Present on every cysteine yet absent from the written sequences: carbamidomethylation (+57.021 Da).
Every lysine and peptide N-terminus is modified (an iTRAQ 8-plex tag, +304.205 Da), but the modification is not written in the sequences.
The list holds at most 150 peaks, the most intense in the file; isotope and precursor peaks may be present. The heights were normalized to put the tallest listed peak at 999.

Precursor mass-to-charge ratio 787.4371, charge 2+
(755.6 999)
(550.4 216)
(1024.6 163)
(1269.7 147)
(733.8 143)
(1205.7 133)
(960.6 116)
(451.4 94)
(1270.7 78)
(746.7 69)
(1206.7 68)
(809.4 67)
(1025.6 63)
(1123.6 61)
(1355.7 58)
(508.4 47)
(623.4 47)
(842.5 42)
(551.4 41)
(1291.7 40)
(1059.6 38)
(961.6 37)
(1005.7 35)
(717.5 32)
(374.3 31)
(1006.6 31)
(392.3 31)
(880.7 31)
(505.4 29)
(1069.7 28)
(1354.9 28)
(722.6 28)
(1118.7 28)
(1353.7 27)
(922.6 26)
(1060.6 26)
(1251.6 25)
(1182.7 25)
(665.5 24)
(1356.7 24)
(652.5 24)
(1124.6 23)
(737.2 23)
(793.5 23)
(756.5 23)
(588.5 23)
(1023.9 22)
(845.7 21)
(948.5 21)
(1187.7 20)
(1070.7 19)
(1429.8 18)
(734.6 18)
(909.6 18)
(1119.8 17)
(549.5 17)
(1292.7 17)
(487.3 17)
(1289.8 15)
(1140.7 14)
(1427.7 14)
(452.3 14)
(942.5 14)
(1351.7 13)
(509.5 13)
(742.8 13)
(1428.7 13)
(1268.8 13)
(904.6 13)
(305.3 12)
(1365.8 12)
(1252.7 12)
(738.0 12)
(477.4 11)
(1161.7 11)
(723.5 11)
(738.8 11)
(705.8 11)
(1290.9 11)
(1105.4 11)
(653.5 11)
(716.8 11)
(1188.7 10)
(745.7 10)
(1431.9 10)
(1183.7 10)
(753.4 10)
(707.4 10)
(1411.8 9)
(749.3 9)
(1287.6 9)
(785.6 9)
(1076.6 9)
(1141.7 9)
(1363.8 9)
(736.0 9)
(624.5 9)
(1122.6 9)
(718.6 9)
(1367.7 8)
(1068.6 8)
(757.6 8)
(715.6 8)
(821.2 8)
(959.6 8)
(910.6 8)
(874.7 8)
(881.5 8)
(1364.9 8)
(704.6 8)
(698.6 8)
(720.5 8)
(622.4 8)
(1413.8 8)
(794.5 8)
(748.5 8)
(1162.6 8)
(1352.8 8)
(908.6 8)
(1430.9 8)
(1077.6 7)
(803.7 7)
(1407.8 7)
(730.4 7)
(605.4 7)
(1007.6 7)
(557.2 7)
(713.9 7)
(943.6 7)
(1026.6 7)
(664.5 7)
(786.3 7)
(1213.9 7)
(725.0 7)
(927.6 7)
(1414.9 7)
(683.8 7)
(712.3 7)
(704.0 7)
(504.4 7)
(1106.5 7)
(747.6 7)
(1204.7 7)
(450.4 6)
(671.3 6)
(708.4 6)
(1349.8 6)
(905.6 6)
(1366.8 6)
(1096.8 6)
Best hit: SLM(ox)EQDVK
Conf.: 99%
Precursor error: -2.9 ppm
Share of listed intensity explained: 21%
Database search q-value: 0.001
Observed mass: 1572.860 Da
Residues whose order the peaks leave open: none
Peak assignments:
ion	m/z
y1	451.4
y2	550.4
y3	665.5
y4	793.5
y5	922.6
y6	1069.7
y7	1182.7
b1	392.3
b2	505.4
b3	652.5
b6	1024.6
b7	1123.6
y1 iso1	452.3
y2 iso1	551.4
b3 iso1	653.5
y4 iso1	794.5
b6 iso1	1025.6
y6 iso1	1070.7
b7 iso1	1124.6
y7 iso1	1183.7

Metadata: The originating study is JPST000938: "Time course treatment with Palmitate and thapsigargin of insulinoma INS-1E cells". In terms of species, the sample is from Rattus rattus. Experimental condition: material: INS-1E insulinoma cells; strain: INS-1E. Peptides were generated by digestion with trypsin. Instrument and fragmentation method: LTQ Orbitrap Velos, CID. Fragments were measured at unit resolution, so match them within 0.5 m/z.